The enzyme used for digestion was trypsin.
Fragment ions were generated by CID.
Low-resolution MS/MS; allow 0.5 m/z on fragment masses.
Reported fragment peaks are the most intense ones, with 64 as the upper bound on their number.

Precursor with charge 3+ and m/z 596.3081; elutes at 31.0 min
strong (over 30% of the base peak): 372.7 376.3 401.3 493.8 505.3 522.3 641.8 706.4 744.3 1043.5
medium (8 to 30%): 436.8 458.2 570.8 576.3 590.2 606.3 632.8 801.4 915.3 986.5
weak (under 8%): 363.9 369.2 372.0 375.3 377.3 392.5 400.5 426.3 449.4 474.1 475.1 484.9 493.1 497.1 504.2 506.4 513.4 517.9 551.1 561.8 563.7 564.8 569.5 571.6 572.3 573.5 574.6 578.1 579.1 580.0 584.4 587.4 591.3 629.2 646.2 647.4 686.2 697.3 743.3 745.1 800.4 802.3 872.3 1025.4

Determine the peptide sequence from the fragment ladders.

Precursor m/z 596.3081, charge 3+, neutral mass 1785.902 Da.

We read the y series from the C-terminus, starting from water plus a proton (19.018):
y1 376.3: +357.3 = K(+229.16)
y2 505.3: +129.0 = E
y3 576.3: +71.0 = A
y4 647.4: +71.1 = A
y5 744.3: +96.9 = P
y6 801.4: +57.1 = G
From: last y ion; to: whole peptide (MH+); difference: 985.5 = a stretch of undetermined residues

b ions read from the N-terminal end; the starting point is a proton (1.007):
b(n) 572.3: +571.3 = a mass that would fit R + W, after taking off the terminal +229.16
b(n) 629.2: +56.9 = G
b(n) 686.2: +57.0 = G
b(n) 743.3: +57.1 = G
b(n) 800.4: +57.1 = G
b(n) 915.3: +114.9 = D
b(n) 986.5: +71.2 = A
b(n) 1043.5: +57.0 = G

Sequence with mass gaps: (571.3 Da)GGGGDAGPAAEK[TMT6plex].

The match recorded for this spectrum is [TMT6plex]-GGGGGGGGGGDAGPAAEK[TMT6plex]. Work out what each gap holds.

571.3 Da is [TMT6plex]-GGGGGG, whose residues add up to 571.292.
The whole peptide comes to 1785.901 Da, against 1785.902 measured.

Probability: 99%
Assigned peaks:
376.3	y1
377.3	y1 isotope
436.8	y7++
458.2	b4 or b11++
493.8	b12++
505.3	y2
506.4	y2 isotope
522.3	b13++
570.8	b14++ or y11-H2O++
572.3	b6
576.3	y3
580.0	y11++
590.2	precursor-H2O+++
606.3	b15++
629.2	b7
632.8	b16-H2O++
641.8	b16++
647.4	y4
686.2	b8
706.4	b17++
743.3	b9
744.3	y5
800.4	b10
801.4	y6
802.3	y6 isotope
915.3	b11
986.5	b12
1043.5	b13